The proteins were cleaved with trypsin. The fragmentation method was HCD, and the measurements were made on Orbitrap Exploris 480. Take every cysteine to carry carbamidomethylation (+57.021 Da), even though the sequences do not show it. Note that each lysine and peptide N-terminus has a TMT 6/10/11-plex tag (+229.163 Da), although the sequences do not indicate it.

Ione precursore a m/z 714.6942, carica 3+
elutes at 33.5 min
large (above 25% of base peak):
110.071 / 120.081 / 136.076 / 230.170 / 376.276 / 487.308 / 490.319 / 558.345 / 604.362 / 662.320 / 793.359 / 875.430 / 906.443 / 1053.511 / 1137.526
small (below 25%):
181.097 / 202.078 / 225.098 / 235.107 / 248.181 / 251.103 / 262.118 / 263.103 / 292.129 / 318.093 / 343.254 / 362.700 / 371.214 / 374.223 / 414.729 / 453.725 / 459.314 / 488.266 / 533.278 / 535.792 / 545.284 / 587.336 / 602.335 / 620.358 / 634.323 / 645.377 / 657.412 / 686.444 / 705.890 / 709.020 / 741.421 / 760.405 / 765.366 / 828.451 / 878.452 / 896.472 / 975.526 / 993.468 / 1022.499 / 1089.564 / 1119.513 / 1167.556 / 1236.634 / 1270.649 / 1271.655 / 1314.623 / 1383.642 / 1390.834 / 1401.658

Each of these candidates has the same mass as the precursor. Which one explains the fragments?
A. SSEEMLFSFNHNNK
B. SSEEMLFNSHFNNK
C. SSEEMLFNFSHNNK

Choice C (SSEEMLFNFSHNNK).

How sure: 99%
Fragment annotation: immonium H 110.071, immonium F 120.081, internal SH 225.098, tag ion 230.170, internal FS 235.107, internal FN 262.118, y4-NH3²⁺ 362.700, y4²⁺ 371.214, y1 376.276, y5²⁺ 414.729, y6²⁺ 488.266, y2 490.319, b3 533.278, y7²⁺ 545.284, y3-NH3 587.336, y3 604.362, a4 634.323, b4 662.320, precursor-NH3³⁺ 709.020, y4 741.421, a5 765.366, b5 793.359, y5 828.451, a6 878.452, b6 906.443, y6 975.526, b7 1053.511, y7 1089.564, b8 1167.556, y8 1236.634, b9 1314.623, b10-H2O 1383.642, b10 1401.658